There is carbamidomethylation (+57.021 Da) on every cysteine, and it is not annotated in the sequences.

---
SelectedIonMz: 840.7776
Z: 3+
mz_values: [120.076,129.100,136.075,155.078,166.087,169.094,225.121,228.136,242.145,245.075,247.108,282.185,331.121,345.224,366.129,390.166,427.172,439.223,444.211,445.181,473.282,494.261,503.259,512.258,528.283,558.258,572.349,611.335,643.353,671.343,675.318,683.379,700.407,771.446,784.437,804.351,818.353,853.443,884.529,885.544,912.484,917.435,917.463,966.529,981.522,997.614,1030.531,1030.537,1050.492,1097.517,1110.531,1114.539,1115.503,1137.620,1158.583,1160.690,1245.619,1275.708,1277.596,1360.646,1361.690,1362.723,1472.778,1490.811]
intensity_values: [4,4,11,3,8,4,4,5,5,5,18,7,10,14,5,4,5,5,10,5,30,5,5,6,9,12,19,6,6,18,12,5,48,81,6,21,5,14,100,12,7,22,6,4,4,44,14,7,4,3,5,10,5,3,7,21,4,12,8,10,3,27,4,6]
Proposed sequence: VM(+15.99)PALM(+15.99)EILQSDYILAQVQAVR
Estimated probability: 99%
Modifications: oxidation on M2 and oxidation on M6
Formula: C111H186N28O34S2
Monoisotopic mass: 2519.3128 Da
Precursor mass error: -0.7 ppm
Bonds covered: 16 of 21
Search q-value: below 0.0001
Peaks accounted for: 884.529 (y8), 771.446 (y7), 700.407 (y6), 997.614 (y9), 473.282 (y4), 1362.723 (y12), 917.435 (b8), 1160.690 (y10), 804.351 (b7), 572.349 (y5), 671.343 (PALM(+15.99)EI internal), 247.108 (b2), 345.224 (y3), 1030.531 (b9), 853.443 (b8-CH4SO), 558.258 (PALM(+15.99)E internal), 1275.708 (y11), 675.318 (b6), 136.075 (immonium Y), 331.121 (QSD internal), 444.211 (LQSD internal), 1360.646 (b12), 528.283 (b5), 1158.583 (b10), 1490.811 (y13), 366.129 (SDY internal), 228.136 (QV internal), 683.379 (y6-NH3), 390.166 (LM(+15.99)E internal), 1472.778 (y13-H2O), 966.529 (b9-CH4SO), 1245.619 (b11), 1137.620 (y20²⁺)

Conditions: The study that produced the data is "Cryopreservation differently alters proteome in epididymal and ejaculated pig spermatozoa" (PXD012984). The specimen is from Sus scrofa domesticus. Sample details: material: spermatozoa. The digest was prepared with trypsin. Acquisition instrument: TripleTOF 5600.